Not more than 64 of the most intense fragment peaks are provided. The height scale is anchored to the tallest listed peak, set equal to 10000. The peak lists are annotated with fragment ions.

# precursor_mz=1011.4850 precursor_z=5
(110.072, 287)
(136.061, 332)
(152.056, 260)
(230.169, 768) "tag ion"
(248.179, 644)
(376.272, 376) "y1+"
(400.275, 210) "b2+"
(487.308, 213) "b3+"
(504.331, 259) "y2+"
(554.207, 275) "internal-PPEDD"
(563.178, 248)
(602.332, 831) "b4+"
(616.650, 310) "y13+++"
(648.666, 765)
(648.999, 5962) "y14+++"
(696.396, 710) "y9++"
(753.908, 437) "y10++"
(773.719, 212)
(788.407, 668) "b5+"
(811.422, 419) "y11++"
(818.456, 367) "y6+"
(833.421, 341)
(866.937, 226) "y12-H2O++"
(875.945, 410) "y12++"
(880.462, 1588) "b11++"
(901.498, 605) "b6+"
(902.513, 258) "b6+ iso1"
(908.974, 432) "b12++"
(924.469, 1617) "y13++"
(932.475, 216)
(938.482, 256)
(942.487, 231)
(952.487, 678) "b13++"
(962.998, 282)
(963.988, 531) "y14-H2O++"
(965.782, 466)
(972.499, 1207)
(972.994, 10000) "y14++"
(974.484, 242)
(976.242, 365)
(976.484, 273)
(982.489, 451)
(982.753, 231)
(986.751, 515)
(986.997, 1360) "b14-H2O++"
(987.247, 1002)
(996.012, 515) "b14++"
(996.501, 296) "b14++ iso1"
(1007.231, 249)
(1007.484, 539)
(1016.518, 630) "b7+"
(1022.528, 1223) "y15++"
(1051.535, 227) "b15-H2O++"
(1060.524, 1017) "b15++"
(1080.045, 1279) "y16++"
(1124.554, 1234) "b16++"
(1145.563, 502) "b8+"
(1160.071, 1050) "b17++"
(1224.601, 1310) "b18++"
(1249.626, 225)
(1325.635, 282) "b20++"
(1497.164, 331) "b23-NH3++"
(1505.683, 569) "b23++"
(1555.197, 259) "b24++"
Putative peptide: [TMT6plex]-AVSDWIDEQEK[TMT6plex]GSSEQAESDNMDVPPEDDSK[TMT6plex]EGAGEQK[TMT6plex] [99%]
Chemical formula: C200[13C]16H338N50[15N]4O82S
Monoisotopic mass: 5052.4077 Da
Protein match: Interleukin enhancer-binding factor 3 (ILF3, Q12906)
Species: Homo sapiens
Stretches of unproven order: A1-V2, Q9-K11, S19-D20, N21-M22, S30-E32, G33-E36

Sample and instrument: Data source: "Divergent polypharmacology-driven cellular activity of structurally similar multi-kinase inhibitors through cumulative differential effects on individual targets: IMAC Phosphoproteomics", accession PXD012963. In terms of species, the sample is from Homo sapiens. The sample: strain: NCI-H1155; material: cells; health: lung cancer cell line; dose: 1 µM; time: 3 h; extract: IMAC phosphopeptide enrichment; tmt channels: DMSO vehicle, foretinib, cabozantinib (duplicates each). Note that the instrument was Q Exactive.